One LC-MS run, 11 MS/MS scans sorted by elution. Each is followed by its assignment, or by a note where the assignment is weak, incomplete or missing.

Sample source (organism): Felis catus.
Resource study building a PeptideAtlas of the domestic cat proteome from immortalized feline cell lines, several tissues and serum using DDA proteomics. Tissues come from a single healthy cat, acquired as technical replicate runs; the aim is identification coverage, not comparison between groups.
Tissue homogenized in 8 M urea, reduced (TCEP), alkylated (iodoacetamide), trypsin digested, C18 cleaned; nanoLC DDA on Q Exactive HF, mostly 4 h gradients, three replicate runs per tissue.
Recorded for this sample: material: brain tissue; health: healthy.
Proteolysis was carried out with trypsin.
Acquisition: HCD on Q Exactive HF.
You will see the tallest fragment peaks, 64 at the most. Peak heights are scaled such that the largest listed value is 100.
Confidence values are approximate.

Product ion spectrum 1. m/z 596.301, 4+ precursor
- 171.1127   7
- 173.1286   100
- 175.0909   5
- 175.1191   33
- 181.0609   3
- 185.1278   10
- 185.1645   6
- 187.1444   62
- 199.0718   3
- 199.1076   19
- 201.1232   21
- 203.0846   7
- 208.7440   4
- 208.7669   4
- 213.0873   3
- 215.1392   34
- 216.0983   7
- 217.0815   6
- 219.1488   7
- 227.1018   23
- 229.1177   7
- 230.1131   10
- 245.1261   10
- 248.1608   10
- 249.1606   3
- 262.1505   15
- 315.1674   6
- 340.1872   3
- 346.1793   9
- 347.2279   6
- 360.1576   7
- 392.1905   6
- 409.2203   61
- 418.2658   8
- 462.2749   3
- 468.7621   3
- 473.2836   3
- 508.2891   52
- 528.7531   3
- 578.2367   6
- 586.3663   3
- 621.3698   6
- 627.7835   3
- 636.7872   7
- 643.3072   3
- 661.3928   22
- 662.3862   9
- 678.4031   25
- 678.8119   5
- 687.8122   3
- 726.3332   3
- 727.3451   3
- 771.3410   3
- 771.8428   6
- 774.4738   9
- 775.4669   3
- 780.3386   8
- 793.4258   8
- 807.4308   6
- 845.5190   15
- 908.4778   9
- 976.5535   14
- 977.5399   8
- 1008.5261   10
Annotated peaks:
171.1127  internal GL
173.1286  a2
175.1191  y1
199.0718  internal SE-H2O
199.1076  internal PE-CO
201.1232  b2
217.0815  internal SE
227.1018  internal PE
229.1177  internal LD
245.1261  y2-NH3
262.1505  y2
340.1872  internal LPE
392.1905  y3-NH3
409.2203  y3
508.2891  y4
621.3698  y5
678.4031  y6
727.3451  y19^3+
793.4258  b7-H2O
807.4308  y7
908.4778  y8
Candidate sequences:
  SLPELDRDKSDSETEGLVFSR via the M+2 peak (confidence 90%)
From protein: FERM domain-containing protein (EPB41L1, A0ABI7ZQX0)

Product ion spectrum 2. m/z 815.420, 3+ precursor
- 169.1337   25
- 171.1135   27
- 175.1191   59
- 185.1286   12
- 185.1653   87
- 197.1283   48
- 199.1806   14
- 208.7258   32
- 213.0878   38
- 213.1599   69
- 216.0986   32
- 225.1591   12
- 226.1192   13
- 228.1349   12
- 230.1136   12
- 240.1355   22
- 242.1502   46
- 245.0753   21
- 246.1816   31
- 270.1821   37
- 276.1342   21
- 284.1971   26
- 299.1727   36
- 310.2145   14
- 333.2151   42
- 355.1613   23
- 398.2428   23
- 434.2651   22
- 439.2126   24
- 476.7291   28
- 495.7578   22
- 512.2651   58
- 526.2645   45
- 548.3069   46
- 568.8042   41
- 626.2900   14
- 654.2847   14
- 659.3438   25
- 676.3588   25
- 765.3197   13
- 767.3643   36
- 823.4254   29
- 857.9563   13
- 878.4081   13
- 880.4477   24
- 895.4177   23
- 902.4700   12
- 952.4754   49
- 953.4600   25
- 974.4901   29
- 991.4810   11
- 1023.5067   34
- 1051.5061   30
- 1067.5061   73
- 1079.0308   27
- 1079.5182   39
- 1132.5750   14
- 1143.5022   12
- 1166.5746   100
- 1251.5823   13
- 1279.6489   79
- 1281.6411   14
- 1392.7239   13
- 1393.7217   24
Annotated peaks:
246.1816  y2
270.1821  b3
299.1727  internal GIQ
333.2151  y3
398.2428  b4
434.2651  y4
526.2645  b10^2+
548.3069  y5
659.3438  y6-NH3
676.3588  y6
823.4254  y7
857.9563  y15^2+
952.4754  y8
1023.5067  y18^2+
1051.5061  b10
1067.5061  y9
1079.0308  y19-NH3^2+
1166.5746  y10
1279.6489  y11
1392.7239  y12
1393.7217  y12 13C
Candidate sequences:
  VGIQTDDKGHIIVDEFQNTSVK via the M+1 peak (confidence 99%)

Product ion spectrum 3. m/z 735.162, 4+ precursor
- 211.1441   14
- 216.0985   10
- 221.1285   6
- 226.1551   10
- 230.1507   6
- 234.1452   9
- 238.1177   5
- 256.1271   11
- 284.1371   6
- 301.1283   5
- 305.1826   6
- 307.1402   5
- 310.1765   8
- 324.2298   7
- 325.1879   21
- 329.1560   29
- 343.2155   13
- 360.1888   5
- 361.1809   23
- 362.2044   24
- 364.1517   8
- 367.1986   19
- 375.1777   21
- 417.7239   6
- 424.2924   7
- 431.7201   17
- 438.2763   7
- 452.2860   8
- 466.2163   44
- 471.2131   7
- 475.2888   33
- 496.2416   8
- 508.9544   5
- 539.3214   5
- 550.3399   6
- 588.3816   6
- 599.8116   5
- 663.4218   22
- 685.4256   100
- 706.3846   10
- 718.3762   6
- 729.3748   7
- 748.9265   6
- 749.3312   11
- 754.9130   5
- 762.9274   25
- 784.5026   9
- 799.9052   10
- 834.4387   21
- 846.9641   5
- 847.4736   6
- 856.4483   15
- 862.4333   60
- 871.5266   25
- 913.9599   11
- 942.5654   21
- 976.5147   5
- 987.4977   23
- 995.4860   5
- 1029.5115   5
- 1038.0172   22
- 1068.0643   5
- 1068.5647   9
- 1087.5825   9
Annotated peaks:
211.1441  internal IP
216.0985  internal SQ
226.1551  internal PK
234.1452  y2
305.1826  y3
324.2298  internal PIL
325.1879  internal PVQ
329.1560  b3
343.2155  y7^2+
362.2044  y4
375.1777  b6^2+
431.7201  b7^2+
452.2860  internal PILGA
466.2163  b4
475.2888  y5
508.9544  b13^3+
539.3214  internal PILGAS
550.3399  internal PKPVQ
663.4218  internal PKPVQI
685.4256  y7
706.3846  b12^2+
718.3762  b20^3+
762.9274  b13^2+
834.4387  a7
846.9641  b15^2+
862.4333  b7
871.5266  y9
942.5654  y10
1068.0643  b20-H2O^2+
1068.5647  b20-NH3^2+
1087.5825  b9
Candidate sequences:
  RGDHPWIPKPVQIPASSQASVPILGASK via the M+1 peak (confidence 95%)
From protein: Microtubule associated protein 6 (MAP6, A0ABI7ZTN6)

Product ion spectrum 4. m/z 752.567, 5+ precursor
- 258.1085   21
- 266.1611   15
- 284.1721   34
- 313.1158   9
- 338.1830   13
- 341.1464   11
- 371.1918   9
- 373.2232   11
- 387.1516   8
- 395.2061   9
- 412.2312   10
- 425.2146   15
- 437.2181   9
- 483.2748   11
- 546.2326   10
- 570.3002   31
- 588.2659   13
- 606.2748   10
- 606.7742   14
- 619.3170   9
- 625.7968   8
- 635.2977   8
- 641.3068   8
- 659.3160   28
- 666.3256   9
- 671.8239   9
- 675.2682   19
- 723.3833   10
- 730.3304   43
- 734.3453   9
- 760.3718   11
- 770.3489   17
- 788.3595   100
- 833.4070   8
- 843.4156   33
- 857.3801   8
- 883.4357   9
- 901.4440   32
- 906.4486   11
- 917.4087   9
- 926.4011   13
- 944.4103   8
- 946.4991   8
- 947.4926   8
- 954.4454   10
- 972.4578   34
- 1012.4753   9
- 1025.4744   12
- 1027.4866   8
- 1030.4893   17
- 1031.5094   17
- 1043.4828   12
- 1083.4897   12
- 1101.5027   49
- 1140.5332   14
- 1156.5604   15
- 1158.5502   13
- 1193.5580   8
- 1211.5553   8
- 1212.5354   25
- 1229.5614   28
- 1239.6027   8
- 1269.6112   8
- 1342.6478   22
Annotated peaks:
258.1085  internal EQ
266.1611  y2-H2O
284.1721  y2
338.1830  b3
371.1918  internal IEQ
387.1516  internal QEE
395.2061  y3-NH3
412.2312  y3
425.2146  b4
437.2181  internal ALDH
570.3002  y5
606.2748  y10-H2O^2+
606.7742  y10-NH3^2+
641.3068  b6-H2O
659.3160  b6
671.8239  y11^2+
730.3304  y6
770.3489  b7-H2O
788.3595  b7
833.4070  y22^3+
843.4156  y7
883.4357  b8-H2O
901.4440  b8
954.4454  y8-H2O
972.4578  y8
1012.4753  b9-H2O
1030.4893  b9
1043.4828  y18^2+
1083.4897  y9-H2O
1101.5027  y9
1140.5332  y30^3+
1158.5502  b10
1211.5553  y10-H2O
1212.5354  y10-NH3
1229.5614  y10
1342.6478  y11
Candidate sequences:
  ISHSYAEIEQTIALDHSEGFSVLQEELC[Carbamidomethyl]SAQHK via the M+2 peak (confidence 98%)
From protein: Ankyrin 2 (ANK2, A0ABI7Y0V4)

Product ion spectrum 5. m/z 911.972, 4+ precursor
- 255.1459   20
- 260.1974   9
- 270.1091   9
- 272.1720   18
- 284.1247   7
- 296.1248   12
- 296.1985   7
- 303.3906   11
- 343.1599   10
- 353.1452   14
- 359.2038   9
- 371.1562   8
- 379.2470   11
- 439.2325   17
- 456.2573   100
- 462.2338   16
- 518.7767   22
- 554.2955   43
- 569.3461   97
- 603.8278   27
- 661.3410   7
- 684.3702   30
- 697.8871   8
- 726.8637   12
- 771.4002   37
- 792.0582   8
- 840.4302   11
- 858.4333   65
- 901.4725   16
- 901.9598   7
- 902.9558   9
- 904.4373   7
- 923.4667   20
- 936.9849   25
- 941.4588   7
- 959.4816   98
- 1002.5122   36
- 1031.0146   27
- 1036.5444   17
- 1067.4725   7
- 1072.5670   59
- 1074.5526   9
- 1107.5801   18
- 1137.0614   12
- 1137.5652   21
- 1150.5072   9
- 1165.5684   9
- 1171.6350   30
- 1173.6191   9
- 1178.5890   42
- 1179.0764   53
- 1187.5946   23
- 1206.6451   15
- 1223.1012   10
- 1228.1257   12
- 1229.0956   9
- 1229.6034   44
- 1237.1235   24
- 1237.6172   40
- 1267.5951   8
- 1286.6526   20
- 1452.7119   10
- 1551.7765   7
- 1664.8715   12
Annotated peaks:
255.1459  y2-NH3
270.1091  internal GPD
272.1720  y2
359.2038  y3
371.1562  internal GPDT
379.2470  b3
439.2325  y4-NH3
456.2573  y4
462.2338  b8^2+
518.7767  b9^2+
554.2955  b10^2+
569.3461  y5
603.8278  b11^2+
684.3702  y6
726.8637  b13^2+
771.4002  y7
792.0582  b22^3+
840.4302  y8-H2O
858.4333  y8
901.4725  b16^2+
923.4667  b8
936.9849  b17^2+
959.4816  y9
1002.5122  b18^2+
1031.0146  b19^2+
1036.5444  b9
1072.5670  y10
1107.5801  b10
1137.0614  b21^2+
1137.5652  b21^2+ 13C
1171.6350  y11
1178.5890  b22-H2O^2+
1179.0764  b22-NH3^2+
1187.5946  b22^2+
1206.6451  b11
1228.1257  b23-H2O^2+
1237.1235  b23^2+
1237.6172  b23^2+ 13C
1286.6526  b24^2+
1452.7119  b13
1551.7765  b14
1664.8715  b15
Candidate sequences:
  KIHSQEEALAVMDVLHAMGPDTVVITSSDLPSPR via the M+1 peak (confidence 99%)
From protein: Pyridoxal kinase (PDXK, A0ABI7XNQ4)

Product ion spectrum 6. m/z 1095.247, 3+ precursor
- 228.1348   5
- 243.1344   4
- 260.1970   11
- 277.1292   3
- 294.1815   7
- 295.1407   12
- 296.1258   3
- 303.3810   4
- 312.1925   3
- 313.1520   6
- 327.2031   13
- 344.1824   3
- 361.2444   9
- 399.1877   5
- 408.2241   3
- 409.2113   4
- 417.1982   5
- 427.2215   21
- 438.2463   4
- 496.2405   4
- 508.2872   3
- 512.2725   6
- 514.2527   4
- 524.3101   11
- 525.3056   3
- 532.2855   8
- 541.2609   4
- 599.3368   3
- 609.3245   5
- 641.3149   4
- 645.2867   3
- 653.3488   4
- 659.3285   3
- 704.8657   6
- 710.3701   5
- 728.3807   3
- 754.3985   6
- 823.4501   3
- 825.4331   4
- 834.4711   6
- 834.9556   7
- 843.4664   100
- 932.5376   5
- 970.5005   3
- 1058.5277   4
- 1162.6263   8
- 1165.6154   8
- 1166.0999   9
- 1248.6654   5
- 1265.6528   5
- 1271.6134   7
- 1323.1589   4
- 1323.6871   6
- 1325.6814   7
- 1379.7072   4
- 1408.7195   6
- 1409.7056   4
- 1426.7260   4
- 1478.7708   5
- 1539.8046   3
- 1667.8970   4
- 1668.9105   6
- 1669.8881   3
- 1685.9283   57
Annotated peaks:
243.1344  internal LE
260.1970  y2
294.1815  internal PTL-H2O
295.1407  internal NPT-H2O
312.1925  internal PTL
313.1520  internal NPT
327.2031  b3
344.1824  internal TLE
361.2444  y3
417.1982  internal TLDS
427.2215  internal PTLD
438.2463  internal PPSR
514.2527  internal PTLDS
524.3101  y4
525.3056  b5
653.3488  y5
754.3985  y6
834.4711  y15-H2O^2+
834.9556  y15-NH3^2+
843.4664  y15^2+
1058.5277  y18^2+
1165.6154  y20^2+
1248.6654  y11
1265.6528  y22^2+
1323.1589  y23^2+
1379.7072  y24^2+
1478.7708  y26^2+
1667.8970  y15-H2O
1668.9105  y15-NH3
1685.9283  y15
Candidate sequences:
  IVNPTLDSLTLEWDPPSRPNGILTEYTLK via the M+1 peak (confidence 90%)
From protein: Neuronal cell adhesion molecule (NRCAM, A0ABI7X4R3)

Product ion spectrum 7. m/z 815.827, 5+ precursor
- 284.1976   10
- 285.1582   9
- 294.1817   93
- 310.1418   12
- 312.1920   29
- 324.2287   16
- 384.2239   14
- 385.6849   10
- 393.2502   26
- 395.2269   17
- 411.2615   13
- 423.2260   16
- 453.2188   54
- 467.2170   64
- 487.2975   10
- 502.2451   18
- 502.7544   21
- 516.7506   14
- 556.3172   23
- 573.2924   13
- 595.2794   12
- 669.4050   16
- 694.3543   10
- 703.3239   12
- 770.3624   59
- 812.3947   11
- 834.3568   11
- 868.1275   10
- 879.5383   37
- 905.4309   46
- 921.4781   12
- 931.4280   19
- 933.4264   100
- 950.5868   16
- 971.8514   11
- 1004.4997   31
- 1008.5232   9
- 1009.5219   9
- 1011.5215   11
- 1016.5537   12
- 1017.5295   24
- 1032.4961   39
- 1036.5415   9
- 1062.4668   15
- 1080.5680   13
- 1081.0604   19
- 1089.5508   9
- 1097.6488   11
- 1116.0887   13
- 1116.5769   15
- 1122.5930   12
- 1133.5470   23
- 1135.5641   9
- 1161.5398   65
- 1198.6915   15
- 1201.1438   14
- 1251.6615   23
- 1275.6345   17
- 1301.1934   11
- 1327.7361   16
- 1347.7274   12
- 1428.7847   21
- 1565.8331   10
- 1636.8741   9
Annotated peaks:
294.1817  y2
312.1920  internal PTI
324.2287  internal PIL
385.6849  b7^2+
393.2502  y3
411.2615  internal PTIV
467.2170  b8^2+
502.2451  b4
516.7506  b9^2+
556.3172  y4
669.4050  y5
770.3624  b7
879.5383  y7
905.4309  a8
933.4264  b8
1004.4997  a9
1032.4961  b9
1080.5680  y19^2+
1081.0604  y19^2+ 13C
1097.6488  y9
1116.0887  y20^2+
1133.5470  a10
1135.5641  b32^3+
1161.5398  b10
1198.6915  y10
1201.1438  y22^2+
1251.6615  y23^2+
1301.1934  y24^2+
1327.7361  y11
1428.7847  y12
1565.8331  y13
1636.8741  y14
Candidate sequences:
  VMDRPGNYVEPTIVTGLAHDASIAHTETFAPILYVFK via the M+2 peak (confidence 99%)
From protein: aldehyde dehydrogenase (NAD(+)) (ALDH7A1, A0ABI7ZYH5)

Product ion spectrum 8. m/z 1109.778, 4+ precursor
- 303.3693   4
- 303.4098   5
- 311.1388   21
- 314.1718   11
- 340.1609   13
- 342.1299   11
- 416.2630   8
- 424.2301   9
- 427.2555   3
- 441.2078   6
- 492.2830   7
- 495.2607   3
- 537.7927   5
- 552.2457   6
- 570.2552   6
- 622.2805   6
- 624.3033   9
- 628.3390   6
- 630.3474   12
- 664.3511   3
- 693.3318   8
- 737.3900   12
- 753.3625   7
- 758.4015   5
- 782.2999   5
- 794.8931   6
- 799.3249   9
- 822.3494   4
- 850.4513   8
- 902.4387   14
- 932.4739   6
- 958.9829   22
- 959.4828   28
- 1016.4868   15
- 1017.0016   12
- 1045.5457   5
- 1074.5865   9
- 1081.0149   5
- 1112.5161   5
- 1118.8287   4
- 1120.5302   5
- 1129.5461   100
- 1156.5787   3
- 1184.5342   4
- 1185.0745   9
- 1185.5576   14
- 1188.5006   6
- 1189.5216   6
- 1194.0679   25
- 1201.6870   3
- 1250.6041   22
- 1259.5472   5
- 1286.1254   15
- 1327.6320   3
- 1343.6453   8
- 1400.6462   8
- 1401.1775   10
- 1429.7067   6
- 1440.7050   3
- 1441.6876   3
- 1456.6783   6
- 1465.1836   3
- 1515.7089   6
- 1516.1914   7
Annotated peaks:
311.1388  b2
314.1718  internal LAE
340.1609  internal PNQ
342.1299  internal PED
416.2630  y3
424.2301  b3
427.2555  internal LAEL
441.2078  internal PNQT
495.2607  b4
537.7927  y8^2+
570.2552  internal PNQTE
624.3033  b5
737.3900  b6
753.3625  y19^3+
794.8931  y13^2+
902.4387  y15^2+
958.9829  y16^2+
959.4828  y16^2+ 13C
1016.4868  y17^2+
1074.5865  y8
1081.0149  y18^2+
1120.5302  y19-H2O^2+
1129.5461  y19^2+
1185.0745  y20-H2O^2+
1185.5576  y20-NH3^2+
1194.0679  y20^2+
1250.6041  y21^2+
1286.1254  y22^2+
1343.6453  y23^2+
1400.6462  y24^2+
1456.6783  y25-NH3^2+
1465.1836  y25^2+
1515.7089  y26^2+
Candidate sequences:
  YFLAELLSEPNQTENDALEPEDLSQAAEQDEMRLELQR via the M+1 peak (confidence 65%)
  YFLAELLSEPN[Deamidated]QTENDALEPEDLSQAAEQDEMRLELQR (confidence 25%)
  YFLAELLSEPNQ[Deamidated]TENDALEPEDLSQAAEQDEMRLELQR (confidence 5%)
Deamidation and a 13C precursor both add about 1 Da.
From protein: Somatostatin (SST, A0ABI7ZXL7)

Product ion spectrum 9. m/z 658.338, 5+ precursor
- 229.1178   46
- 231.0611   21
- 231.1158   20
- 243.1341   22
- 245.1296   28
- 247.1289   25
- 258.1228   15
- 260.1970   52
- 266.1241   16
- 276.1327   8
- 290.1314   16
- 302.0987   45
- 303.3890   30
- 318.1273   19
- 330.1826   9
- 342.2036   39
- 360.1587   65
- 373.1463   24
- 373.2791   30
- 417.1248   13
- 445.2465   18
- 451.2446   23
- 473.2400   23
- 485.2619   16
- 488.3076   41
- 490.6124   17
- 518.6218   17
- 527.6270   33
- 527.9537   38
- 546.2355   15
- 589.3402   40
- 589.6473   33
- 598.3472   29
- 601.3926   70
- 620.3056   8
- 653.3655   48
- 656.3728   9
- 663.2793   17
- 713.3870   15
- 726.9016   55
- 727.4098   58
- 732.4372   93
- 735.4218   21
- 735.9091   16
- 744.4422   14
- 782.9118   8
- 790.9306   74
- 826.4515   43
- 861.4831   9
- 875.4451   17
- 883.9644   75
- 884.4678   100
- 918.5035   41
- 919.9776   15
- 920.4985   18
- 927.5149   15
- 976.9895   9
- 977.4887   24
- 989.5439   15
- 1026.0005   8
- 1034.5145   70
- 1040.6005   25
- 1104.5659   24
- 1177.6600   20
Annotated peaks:
229.1178  internal DI
231.0611  internal DD
243.1341  internal LE
245.1296  internal ML
258.1228  internal AW
260.1970  y2
266.1241  internal HQ
276.1327  internal QF
290.1314  internal WM-CO
302.0987  internal DAD
318.1273  internal WM
342.2036  internal LDI
360.1587  internal MLD
373.2791  y3
417.1248  internal DADD
451.2446  y7-NH3^2+
473.2400  internal MLDI
488.3076  y4
527.6270  b13^3+
546.2355  internal WMLD
589.3402  b10^2+
589.6473  b15^3+
601.3926  y5
653.3655  b11^2+
656.3728  b5
726.9016  b12^2+
727.4098  b6
732.4372  y6
790.9306  b13^2+
826.4515  b14^2+
875.4451  b15-NH3^2+
883.9644  b15^2+
884.4678  b15^2+ 13C
918.5035  y7
927.5149  b8
976.9895  b17^2+
977.4887  b17^2+ 13C
989.5439  y8
1026.0005  b18-NH3^2+
1034.5145  b18^2+
1040.6005  b9
1104.5659  y9
1177.6600  b10
Candidate sequences:
  KRLEEASLLHQFQADADDIDAWMLDILK via the M+3 peak (confidence 99%)
From protein: Spectrin beta chain (SPTBN1, A0ABI7VQT8)

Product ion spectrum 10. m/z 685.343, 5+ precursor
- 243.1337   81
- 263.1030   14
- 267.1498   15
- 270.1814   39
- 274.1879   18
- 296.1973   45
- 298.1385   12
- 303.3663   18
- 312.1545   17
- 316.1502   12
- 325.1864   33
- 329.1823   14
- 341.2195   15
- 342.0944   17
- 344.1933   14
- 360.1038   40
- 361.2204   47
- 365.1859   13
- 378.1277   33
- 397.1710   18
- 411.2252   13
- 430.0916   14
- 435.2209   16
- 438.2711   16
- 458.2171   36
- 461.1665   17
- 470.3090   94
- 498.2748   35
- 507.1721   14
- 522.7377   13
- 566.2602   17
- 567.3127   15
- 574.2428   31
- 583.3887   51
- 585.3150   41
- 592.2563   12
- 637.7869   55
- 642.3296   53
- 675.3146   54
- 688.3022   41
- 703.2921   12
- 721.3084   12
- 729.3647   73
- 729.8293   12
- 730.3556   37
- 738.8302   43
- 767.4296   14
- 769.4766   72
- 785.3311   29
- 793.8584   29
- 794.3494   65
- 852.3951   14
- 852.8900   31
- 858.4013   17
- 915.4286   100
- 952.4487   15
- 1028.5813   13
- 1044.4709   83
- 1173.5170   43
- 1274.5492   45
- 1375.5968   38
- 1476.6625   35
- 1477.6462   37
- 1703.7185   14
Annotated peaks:
243.1337  internal IE
263.1030  internal DF
270.1814  b3
274.1879  y2
298.1385  internal ESV-H2O
316.1502  internal ESV
329.1823  internal VQT
342.0944  internal EDD-H2O
344.1933  y3-NH3
360.1038  internal EDD
361.2204  y3
365.1859  y7^2+
378.1277  internal DDF
458.2171  y9^2+
498.2748  y4
507.1721  internal EDDF
522.7377  y10^2+
567.3127  b6-H2O
585.3150  b6
637.7869  y12^2+
642.3296  y6
688.3022  y13^2+
729.3647  y7
729.8293  y14-H2O^2+
738.8302  y14^2+
767.4296  b8-H2O
793.8584  y15-H2O^2+
794.3494  y15-NH3^2+
852.3951  y16^2+
852.8900  y16^2+ 13C
858.4013  y8
915.4286  y9
952.4487  y18^2+
1044.4709  y10
1173.5170  y11
1274.5492  y12
1375.5968  y13
1476.6625  y14
Candidate sequences:
  GVIESVVTIEDDFITVVQTTTEEGESGSHSVR via the M+2 peak (confidence 99%)
From protein: Microtubule-associated protein (MAP2, A0ABI7YUH5)

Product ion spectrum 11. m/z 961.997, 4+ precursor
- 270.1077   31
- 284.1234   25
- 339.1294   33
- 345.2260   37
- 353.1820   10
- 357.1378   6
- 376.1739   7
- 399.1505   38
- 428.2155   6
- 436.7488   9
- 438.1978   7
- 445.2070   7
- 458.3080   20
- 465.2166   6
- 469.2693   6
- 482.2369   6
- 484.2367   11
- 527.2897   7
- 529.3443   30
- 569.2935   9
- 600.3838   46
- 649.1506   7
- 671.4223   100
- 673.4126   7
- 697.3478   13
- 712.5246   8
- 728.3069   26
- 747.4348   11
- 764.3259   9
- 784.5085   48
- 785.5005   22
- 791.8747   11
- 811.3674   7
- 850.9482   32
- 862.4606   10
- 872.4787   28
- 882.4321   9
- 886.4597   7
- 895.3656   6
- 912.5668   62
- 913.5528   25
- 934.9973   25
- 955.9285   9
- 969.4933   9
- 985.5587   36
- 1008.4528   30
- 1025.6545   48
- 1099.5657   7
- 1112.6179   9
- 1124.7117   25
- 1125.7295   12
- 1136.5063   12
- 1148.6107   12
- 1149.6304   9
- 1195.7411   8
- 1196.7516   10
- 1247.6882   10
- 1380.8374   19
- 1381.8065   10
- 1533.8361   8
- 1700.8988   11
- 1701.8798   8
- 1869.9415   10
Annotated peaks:
270.1077  internal PGD
345.2260  y3
376.1739  b3
458.3080  y4
529.3443  y5
569.2935  internal PGDSVI
600.3838  y6
671.4223  y7
784.5085  y8
895.3656  b7
912.5668  y9
1008.4528  b8
1025.6545  y10
1124.7117  y11
1136.5063  b9
1195.7411  y12
1196.7516  y12 13C
1380.8374  y14
Candidate sequences:
  MLMDFEQLQPGDSVIQNASNSGVGQAVIQIAAALGLR via the M+3 peak (confidence 45%)
  MLMDFEQLQPGDSVIQN[Deamidated]ASNSGVGQAVIQIAAALGLR via the M+2 peak (confidence 20%)
  MLMDFEQLQPGDSVIQNASN[Deamidated]SGVGQAVIQIAAALGLR via the M+2 peak (confidence 20%)
Deamidation and a 13C precursor both add about 1 Da.
From protein: Enoyl-[acyl-carrier-protein] reductase, mitochondrial (MECR, A0ABI8A2T1)